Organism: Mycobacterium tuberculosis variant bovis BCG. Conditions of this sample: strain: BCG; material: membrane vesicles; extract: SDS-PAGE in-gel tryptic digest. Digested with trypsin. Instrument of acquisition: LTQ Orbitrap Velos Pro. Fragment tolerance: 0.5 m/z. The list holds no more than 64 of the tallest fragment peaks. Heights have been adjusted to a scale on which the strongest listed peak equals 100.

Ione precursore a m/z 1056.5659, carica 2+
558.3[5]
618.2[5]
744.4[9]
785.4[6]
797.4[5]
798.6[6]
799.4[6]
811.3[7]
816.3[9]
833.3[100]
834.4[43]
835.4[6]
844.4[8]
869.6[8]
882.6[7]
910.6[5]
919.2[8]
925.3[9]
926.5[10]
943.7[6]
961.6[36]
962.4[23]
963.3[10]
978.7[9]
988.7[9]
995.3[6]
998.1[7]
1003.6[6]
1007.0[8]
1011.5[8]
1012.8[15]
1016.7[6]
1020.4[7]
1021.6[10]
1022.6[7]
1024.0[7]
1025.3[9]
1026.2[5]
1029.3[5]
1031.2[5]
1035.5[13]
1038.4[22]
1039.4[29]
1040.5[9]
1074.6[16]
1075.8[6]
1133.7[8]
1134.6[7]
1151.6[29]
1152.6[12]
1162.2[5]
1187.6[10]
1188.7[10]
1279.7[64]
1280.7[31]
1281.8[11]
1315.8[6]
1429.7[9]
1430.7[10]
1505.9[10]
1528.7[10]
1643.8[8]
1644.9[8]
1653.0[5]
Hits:
- VGGVGVDVNQILKPQFGQWA, probability 99%
PTMs: none | Chemical formula: C97H150N26O27 | Error: +0.4 ppm | Share of listed intensity explained: 62% | Cleavages seen: 11 of 19 | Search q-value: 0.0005 | Source protein: Putative peptidoglycan hydrolase Rv2525c (Rv2525c, I6XEI5) | Residues: 221-240 | Organism: Mycobacterium tuberculosis | Precursor neutral mass: 2111.117 Da
Peak annotations: 797.4: b9, 816.3: y7-NH3, 833.3: y7, 834.4: y7 M+1, 919.2: b18²⁺, 925.3: b10, 961.6: y8, 962.4: y8 M+1, 978.7: y18²⁺, 998.1: y19-H2O²⁺, 1007.0: y19²⁺, 1020.4: b11-H2O, 1038.4: b11, 1074.6: y9, 1133.7: b12-H2O, 1151.6: b12, 1152.6: b12 M+1, 1187.6: y10, 1279.7: b13, 1280.7: b13 M+1, 1315.8: y11, 1429.7: y12, 1430.7: y12 M+1, 1528.7: y13, 1643.8: y14, 1644.9: y14 M+1